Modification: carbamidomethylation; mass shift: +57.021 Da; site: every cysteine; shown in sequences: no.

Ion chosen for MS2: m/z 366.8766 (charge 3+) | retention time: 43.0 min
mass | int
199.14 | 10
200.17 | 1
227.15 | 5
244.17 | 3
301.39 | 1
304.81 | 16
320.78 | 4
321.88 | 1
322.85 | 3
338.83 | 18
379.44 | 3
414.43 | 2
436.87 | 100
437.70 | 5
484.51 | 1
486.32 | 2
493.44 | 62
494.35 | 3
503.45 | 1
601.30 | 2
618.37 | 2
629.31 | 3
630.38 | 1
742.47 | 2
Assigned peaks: 244.17 [y2 +PK], 486.32 [y4 +EI], 601.30 [y5 +D], 379.44 [y6^2+ +R], 436.87 [y7^2+ +D], 493.44 [y8^2+ +L], 742.47 [b6], 199.14 [a2]
Interpretation: LLDRDEIPK (almost certain, 99%)
PTMs: none
Elemental formula: C48H83N13O16
Precursor mass error: -0.1 ppm
Share of listed intensity explained: 73%
Bond coverage: 7 of 8
Protein's organism: Mesomycoplasma hyopneumoniae
Residues whose order the peaks leave open: P8-K9

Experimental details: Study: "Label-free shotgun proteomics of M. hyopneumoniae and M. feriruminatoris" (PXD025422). Species in the dataset: Mesomycoplasma hyopneumoniae 232 and Mycoplasma feriruminatoris. Recorded for this sample: strain: 232; material: cells; medium: Hayflick medium without glucose with 0.5% sodium pyruvate; time: 48 h growth. Proteolysis was carried out with trypsin. Setup: LTQ Orbitrap Velos, CID. Fragment m/z values are accurate only to about 0.5.